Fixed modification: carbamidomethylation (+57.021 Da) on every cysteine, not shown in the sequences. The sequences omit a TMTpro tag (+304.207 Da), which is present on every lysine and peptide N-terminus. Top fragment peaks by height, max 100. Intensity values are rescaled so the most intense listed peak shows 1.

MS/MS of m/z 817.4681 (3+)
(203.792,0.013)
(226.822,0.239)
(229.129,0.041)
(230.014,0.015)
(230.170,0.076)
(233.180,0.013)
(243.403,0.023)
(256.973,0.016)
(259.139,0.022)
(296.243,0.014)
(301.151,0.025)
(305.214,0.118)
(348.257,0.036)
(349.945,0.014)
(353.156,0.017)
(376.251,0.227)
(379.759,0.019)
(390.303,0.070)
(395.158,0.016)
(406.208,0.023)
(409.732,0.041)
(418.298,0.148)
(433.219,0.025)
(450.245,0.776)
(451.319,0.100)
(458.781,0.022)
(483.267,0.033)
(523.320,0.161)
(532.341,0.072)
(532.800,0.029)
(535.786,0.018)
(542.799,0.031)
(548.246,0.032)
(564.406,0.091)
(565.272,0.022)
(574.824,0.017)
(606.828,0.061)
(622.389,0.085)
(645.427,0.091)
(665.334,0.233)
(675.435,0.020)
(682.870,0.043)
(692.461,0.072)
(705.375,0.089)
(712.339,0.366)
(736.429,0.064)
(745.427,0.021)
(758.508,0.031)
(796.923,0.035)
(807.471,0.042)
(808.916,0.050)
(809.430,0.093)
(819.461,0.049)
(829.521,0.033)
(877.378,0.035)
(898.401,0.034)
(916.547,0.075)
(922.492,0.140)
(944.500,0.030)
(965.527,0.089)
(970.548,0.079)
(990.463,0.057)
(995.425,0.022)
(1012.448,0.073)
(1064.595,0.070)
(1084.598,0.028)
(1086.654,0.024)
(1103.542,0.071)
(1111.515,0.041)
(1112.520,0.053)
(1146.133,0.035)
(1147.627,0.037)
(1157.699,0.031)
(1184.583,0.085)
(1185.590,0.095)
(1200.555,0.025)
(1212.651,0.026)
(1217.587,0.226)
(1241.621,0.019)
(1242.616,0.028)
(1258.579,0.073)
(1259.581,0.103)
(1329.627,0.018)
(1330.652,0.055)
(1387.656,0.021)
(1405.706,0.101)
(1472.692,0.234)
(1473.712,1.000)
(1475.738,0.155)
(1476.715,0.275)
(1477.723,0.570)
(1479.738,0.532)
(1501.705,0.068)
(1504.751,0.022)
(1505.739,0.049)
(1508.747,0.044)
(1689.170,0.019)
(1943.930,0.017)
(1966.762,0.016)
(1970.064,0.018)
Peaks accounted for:
376.251 b1
305.214 cleaved tag
451.319 y1
564.406 y2
705.375 b4
965.527 b6
916.547 y5
692.461 y3
1064.595 b7
1147.627 b8-H2O
348.257 a1
829.521 y4
1157.699 y8
1086.654 y7
458.781 y5++
675.435 y3-NH3
Peptide: AAEELFVTQAAVSHQIK (confidence 0.90)
Molecular formula: C98[13C]14H182N24[15N]4O32
Error: -0.1 ppm
Observed mass: 2449.382 Da
Residues the ladder does not order: A2-E4, L5-F6, T8-Q9, A11-V12
Likely also present: AFVNADFDGFAR (2+, m/z 817.42): y4 450.245, b2 523.320, y5 565.272, b3 622.389, y6 712.339, b4 736.429, b5 807.471, y8 898.401, b6 922.492, y9 1012.448, y10 1111.515, b8 1184.583, y11 1258.579

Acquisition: The digest was prepared with trypsin. Spectrometer: Orbitrap Fusion Lumos.